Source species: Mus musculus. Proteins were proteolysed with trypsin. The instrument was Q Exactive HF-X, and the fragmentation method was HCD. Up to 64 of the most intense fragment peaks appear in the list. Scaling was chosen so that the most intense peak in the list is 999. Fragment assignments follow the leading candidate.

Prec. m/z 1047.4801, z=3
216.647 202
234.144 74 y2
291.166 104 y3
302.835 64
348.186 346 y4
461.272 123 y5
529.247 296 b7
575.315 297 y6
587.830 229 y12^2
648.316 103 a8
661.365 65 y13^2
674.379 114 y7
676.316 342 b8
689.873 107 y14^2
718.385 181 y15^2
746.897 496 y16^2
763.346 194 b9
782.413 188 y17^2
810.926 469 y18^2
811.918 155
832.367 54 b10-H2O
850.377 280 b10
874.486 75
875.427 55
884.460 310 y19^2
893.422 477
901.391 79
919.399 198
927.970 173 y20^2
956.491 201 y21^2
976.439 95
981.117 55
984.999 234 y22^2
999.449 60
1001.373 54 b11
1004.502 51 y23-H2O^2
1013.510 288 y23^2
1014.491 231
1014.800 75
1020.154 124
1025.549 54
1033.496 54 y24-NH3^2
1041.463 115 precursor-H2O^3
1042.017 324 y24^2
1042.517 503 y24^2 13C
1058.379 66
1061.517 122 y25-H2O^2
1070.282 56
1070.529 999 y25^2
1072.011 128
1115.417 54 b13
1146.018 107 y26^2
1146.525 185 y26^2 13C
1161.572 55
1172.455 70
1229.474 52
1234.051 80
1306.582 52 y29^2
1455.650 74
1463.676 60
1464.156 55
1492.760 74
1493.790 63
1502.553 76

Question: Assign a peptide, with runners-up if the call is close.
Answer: SGGGGGRFSSC(triox)GGGGGSFGAGGGFGSRSLVNLGGSK 90%

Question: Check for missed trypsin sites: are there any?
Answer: No cut occurred after R7 and R27, so the count is 2.

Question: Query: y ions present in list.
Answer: y2, y3, y4, y5, y6, y7, y12, y13, y14, y15, y16, y17, y18, y19, y20, y21, y22, y23, y24, y25, y26 and y29.

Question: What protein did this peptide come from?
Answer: Keratin, type II cytoskeletal 1 (KRT1, P04264, Homo sapiens), residues 39 to 74.

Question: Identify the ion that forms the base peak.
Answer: m/z 1070.529 = y25^2; the last 25 residues (GGGGGSFGAGGGFGSRSLVNLGGSK), charge 2+.